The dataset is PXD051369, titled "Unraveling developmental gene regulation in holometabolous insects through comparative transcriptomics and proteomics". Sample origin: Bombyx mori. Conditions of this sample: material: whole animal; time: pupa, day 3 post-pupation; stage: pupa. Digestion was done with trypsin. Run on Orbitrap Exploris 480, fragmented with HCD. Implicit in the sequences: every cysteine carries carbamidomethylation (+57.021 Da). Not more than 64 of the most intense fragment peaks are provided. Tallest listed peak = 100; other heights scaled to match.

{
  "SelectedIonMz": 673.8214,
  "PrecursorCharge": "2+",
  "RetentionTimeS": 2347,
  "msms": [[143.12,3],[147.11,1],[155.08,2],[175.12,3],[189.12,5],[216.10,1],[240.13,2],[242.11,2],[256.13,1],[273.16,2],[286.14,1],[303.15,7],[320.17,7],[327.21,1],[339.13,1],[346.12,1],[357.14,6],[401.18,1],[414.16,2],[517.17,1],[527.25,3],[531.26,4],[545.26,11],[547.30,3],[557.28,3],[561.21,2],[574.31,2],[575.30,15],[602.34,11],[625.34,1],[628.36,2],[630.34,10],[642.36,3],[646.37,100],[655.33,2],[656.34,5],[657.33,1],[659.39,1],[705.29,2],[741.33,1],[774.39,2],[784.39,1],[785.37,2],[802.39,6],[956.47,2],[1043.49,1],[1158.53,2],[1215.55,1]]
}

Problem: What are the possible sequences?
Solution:
- KISQGQCPGSDGI [99%]

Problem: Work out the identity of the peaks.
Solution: {"189.12": "y2", "286.14": "y3-H2O", "527.25": "y6-H2O", "545.26": "y6", "625.34": "b6-NH3", "642.36": "b6", "705.29": "y7", "774.39": "a7", "784.39": "b7-H2O", "785.37": "b7-NH3", "802.39": "b7", "956.47": "b9", "1043.49": "b10", "1158.53": "b11", "1215.55": "b12"}

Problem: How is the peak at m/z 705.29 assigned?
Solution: The signal at m/z 705.29 corresponds to y7, namely the last 7 residues (CPGSDGI), charge 1+.

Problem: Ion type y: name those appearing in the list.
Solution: y2, y6 and y7.

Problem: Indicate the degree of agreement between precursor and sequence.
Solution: m/z (calc) = 673.8221; error = -1.0 ppm.